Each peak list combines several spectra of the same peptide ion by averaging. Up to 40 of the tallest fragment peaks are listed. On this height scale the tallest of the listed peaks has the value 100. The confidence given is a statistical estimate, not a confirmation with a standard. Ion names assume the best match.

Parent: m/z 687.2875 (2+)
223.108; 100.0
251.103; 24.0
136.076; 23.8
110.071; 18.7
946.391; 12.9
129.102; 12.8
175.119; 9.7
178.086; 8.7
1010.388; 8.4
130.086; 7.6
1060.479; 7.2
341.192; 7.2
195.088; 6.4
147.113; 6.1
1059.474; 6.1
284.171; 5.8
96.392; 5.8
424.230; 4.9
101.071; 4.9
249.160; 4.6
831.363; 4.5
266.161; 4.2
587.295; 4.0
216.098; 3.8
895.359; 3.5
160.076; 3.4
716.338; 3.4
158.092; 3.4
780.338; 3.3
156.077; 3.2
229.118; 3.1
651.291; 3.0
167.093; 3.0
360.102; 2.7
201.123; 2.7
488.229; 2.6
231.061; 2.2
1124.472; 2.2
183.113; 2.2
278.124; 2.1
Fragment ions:
- a2, 223.108
- b2, 251.103
- imm(Y), 136.076
- imm(H), 110.071
- y8-CH4SO, 946.391
- y1-H2O, 129.102
- y8, 1010.388
- y1-NH3, 130.086
- y9-CH4SO iso1, 1060.479
- y3, 341.192
- internal-GH, 195.088
- y1, 147.113
- y9-CH4SO, 1059.474
- y2, 284.171
- y4-CH4SO, 424.230
- y7-CH4SO, 831.363
- y2-H2O, 266.161
- y5-CH4SO, 587.295
- y7, 895.359
- y6-CH4SO, 716.338
- y6, 780.338
- internal-ID, 229.118
- y5, 651.291
- internal-GH-CO, 167.093
- internal-DDE, 360.102
- internal-ID-CO, 201.123
- y4, 488.229
- internal-DD, 231.061
Proposed sequence: SYIDDEYM[Oxidation]GHK - 99%
Modifications: oxidation on M8; Chemical formula: C59H84N14O22S; Theoretical neutral mass: 1372.5605 Da; From protein: Bifunctional glutathionylspermidine synthetase/amidase (gss, P0AES0); Protein positions: 46-56

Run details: Sample organism: Escherichia coli. Ion dissociation was performed by HCD.